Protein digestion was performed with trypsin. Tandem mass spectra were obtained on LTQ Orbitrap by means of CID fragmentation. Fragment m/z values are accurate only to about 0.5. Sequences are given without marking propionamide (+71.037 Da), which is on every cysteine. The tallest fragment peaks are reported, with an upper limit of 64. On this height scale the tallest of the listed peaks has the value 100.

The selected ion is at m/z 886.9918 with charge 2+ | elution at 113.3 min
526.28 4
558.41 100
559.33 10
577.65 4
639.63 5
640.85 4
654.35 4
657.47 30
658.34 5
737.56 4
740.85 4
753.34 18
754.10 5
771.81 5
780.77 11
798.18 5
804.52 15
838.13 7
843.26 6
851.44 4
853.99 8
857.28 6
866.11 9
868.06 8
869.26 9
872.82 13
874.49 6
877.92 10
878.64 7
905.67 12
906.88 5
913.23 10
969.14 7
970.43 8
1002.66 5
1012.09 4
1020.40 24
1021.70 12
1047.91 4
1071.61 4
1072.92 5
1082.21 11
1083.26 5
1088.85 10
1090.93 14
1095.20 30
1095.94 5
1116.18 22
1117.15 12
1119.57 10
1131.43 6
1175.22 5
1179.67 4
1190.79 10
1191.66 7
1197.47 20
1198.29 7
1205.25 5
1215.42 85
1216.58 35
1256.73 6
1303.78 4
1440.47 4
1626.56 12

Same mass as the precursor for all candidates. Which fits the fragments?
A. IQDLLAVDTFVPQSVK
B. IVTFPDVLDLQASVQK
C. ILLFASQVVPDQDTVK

The answer is IQDLLAVDTFVPQSVK, option A.

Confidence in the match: confident, 99%
Assigned peaks:
558.41,y5+
1215.42,b11+
1216.58,b11+ isotope
657.47,y6+
1020.40,y9+
1197.47,b11-H2O+
753.34,b7+
804.52,y7+
905.67,y8+
877.92,precursor-H2O++
559.33,y5+ isotope
1119.57,y10+
1190.79,y11+
1198.29,b11-H2O+ isotope
1191.66,y11+ isotope
658.34,y6+ isotope
851.44,b8-NH3+
654.35,b6+
1303.78,y12+